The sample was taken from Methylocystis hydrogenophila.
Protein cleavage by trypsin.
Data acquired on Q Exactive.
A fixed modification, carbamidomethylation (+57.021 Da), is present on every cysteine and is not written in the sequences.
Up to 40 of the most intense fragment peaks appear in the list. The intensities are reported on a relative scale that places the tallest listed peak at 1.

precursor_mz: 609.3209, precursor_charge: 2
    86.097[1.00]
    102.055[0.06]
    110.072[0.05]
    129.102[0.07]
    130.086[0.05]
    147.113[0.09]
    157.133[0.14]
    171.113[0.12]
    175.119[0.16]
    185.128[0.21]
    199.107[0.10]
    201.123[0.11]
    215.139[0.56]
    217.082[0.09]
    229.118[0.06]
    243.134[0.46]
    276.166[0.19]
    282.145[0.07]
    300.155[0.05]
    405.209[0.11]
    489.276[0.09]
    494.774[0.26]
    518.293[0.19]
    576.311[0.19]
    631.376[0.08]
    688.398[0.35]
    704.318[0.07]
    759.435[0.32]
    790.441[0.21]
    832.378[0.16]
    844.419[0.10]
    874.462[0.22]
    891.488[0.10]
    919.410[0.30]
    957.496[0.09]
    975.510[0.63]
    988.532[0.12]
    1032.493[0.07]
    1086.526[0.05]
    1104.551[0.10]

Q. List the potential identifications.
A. LETDAGLIETR
Estimated confidence: 99%

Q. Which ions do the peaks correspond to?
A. y1 175.119 | y2 276.166 | y3 405.209 | y4 518.293 | y5 631.376 | y6 688.398 | y7 759.435 | y8 874.462 | y9 975.510 | y10 1104.551 | b2 243.134 | y9-18 957.496 | a2 215.139 | int(GL) 171.113 | int(TD) 217.082 | immonium L/I 86.097 | immonium E 102.055
Likely interfering peptide: IDPTTLSGSVAR [z=2] - b2 229.118 | y5 489.276 | y6 576.311 | y8 790.441 | y9 891.488